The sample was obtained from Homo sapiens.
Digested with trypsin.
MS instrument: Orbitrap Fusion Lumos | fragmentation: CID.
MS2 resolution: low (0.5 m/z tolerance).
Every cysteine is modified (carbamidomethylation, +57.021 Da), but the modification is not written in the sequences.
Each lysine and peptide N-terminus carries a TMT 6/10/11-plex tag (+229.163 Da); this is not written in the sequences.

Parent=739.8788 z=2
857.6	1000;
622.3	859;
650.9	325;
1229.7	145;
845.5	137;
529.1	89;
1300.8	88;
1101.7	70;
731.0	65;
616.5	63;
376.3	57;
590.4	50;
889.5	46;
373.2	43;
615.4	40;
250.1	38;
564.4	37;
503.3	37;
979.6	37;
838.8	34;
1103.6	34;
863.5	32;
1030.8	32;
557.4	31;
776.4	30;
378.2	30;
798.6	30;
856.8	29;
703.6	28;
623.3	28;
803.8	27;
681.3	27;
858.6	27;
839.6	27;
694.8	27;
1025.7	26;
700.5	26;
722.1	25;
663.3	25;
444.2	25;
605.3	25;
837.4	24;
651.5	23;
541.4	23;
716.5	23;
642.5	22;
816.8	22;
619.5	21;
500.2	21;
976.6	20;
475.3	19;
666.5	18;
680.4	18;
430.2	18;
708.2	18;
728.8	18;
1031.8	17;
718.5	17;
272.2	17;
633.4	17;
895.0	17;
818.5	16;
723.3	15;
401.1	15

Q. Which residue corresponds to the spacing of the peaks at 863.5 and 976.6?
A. The two peaks differ by 113.1; this matches leucine or isoleucine (L/I), residue mass 113.1.

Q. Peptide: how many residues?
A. A total of 11 residues.

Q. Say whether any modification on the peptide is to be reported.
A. No modifications to list.

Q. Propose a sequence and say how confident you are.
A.
1. GSELQLPFQAC: 99%

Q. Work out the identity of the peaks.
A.
250.1  y2+
378.2  y3+
475.3  a3+
503.3  b3+
605.3  y5-NH3+
616.5  b4+
622.3  y5+
623.3  y5+ M+1
716.5  a5+
731.0  prec-H2O++
845.5  y7-H2O+
857.6  b6+
858.6  b6+ M+1
863.5  y7+
976.6  y8+
1101.7  b8+
1229.7  b9+
1300.8  b10+